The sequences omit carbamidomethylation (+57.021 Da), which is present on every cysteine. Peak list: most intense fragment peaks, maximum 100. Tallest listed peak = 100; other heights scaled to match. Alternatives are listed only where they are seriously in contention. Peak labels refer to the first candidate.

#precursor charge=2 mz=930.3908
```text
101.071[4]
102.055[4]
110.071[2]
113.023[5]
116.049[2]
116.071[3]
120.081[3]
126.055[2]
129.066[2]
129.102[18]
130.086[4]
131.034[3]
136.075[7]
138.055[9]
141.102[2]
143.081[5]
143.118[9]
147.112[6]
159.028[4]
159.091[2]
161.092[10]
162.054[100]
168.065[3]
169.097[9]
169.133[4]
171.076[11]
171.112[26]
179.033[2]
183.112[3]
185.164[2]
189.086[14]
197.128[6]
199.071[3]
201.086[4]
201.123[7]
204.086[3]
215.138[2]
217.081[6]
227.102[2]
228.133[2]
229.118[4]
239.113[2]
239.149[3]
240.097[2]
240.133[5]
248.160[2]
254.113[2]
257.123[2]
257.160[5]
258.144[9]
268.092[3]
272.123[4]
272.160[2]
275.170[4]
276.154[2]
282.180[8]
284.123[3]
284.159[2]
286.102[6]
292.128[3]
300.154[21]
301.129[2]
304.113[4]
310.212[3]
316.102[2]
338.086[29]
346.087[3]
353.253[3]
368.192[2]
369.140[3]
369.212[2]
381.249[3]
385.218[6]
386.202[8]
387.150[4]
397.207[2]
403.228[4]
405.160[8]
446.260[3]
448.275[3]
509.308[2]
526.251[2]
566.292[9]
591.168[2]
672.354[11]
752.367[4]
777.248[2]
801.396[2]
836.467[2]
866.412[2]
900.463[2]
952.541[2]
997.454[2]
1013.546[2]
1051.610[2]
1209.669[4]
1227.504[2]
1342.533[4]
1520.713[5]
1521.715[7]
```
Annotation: 147.112 = y1, 275.170 = y2, 403.228 = y3, 566.292 = y4, 752.367 = y5, 866.412 = y6, 997.454 = y7, 1227.504 = y9, 1342.533 = y10, 189.086 = b2, 405.160 = b4, 129.102 = y1-H2O, 130.086 = y1-NH3, 257.160 = y2-H2O, 258.144 = y2-NH3, 385.218 = y3-H2O, 386.202 = y3-NH3, 171.076 = b2-H2O, 272.123 = b3-H2O, 387.150 = b4-H2O, 161.092 = a2, 286.102 = int STD-H2O, 304.113 = int STD, 346.087 = int DDD, 101.071 = immonium Q, 136.075 = immonium Y, 159.091 = immonium W
Leading candidate: TSTDIDDDMNWYQQK (confidence 0.98)
Modified residues: none; Formula: C78H114N20O31S; Monoisotopic mass: 1858.7680 Da; Explained intensity: 29%; Bonds covered: 11 of 14

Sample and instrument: In terms of species, the sample is from Rattus norvegicus. Sample conditions: method: nanoLC-MS/MS, data-dependent acquisition, label-free. Digestion enzyme: trypsin.